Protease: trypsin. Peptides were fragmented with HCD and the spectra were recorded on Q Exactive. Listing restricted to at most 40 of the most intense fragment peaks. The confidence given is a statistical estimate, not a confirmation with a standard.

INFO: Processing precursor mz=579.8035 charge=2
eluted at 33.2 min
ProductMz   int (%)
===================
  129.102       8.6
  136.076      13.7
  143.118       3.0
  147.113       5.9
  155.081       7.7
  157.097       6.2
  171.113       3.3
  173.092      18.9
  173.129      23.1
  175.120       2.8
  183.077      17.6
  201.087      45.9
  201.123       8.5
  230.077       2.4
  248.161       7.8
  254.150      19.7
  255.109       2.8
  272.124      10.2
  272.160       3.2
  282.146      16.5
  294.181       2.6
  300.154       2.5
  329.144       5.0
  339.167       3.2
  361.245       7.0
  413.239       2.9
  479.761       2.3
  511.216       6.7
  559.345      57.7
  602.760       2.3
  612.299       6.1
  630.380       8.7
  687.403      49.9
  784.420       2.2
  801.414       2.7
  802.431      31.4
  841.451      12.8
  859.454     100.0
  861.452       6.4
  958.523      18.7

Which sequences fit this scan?
EAVGDGAPTLTK
How sure: secure
Close rivals: -

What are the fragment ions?
- y1-H2O+, 129.10
- int AV-CO, 143.12
- y1+, 147.11
- int VG, 157.10
- int AV, 171.11
- a2+, 173.09
- b2-H2O+, 183.08
- b2+, 201.09
- int GDG, 230.08
- y2+, 248.16
- int VGD, 272.12
- a3+, 272.16
- b3-H2O+, 282.15
- b3+, 300.15
- int VGDG, 329.14
- b4-H2O+, 339.17
- y3+, 361.25
- int PTLT, 413.24
- y10++, 479.76
- b6-H2O+, 511.22
- y5+, 559.35
- y6+, 630.38
- y7+, 687.40
- y8-H2O+, 784.42
- y8+, 802.43
- y9-H2O+, 841.45
- y9+, 859.45
- y10+, 958.52